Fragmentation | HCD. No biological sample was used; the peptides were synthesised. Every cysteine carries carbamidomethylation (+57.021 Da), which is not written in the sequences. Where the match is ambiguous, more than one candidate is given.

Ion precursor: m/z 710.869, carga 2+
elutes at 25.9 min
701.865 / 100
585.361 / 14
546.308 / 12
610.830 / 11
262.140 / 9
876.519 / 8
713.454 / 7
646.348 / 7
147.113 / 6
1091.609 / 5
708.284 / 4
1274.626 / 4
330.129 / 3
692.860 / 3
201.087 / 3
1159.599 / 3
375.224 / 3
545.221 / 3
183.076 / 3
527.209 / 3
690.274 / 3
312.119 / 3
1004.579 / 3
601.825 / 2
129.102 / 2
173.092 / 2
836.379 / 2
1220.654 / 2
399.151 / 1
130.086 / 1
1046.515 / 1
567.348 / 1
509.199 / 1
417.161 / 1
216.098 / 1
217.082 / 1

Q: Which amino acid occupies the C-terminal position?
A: It is lysine (K).

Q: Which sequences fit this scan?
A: EAESQYKPLLDK
P(correct): 99%

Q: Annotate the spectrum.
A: 129.102: y1-H2O; 130.086: y1-NH3; 147.113: y1; 173.092: a2; 183.076: b2-H2O; 201.087: b2; 216.098: int. SQ; 217.082: int. ES; 262.140: y2; 312.119: b3-H2O; 330.129: b3; 375.224: y3; 399.151: b4-H2O; 417.161: b4; 527.209: b5-H2O; 545.221: b5; 546.308: y9²⁺; 567.348: y5-H2O; 585.361: y5; 601.825: y10-H2O²⁺; 610.830: y10²⁺; 646.348: y11²⁺; 690.274: b6-H2O; 701.865: p-H2O²⁺; 708.284: b6; 713.454: y6; 836.379: b7; 876.519: y7; 1004.579: y8; 1046.515: b9; 1091.609: y9; 1159.599: b10; 1220.654: y10; 1274.626: b11

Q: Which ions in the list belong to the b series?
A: b2, b3, b4, b5, b6, b7, b9, b10 and b11.

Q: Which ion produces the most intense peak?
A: m/z 701.865, ion p-H2O²⁺, the whole peptide after loss of water.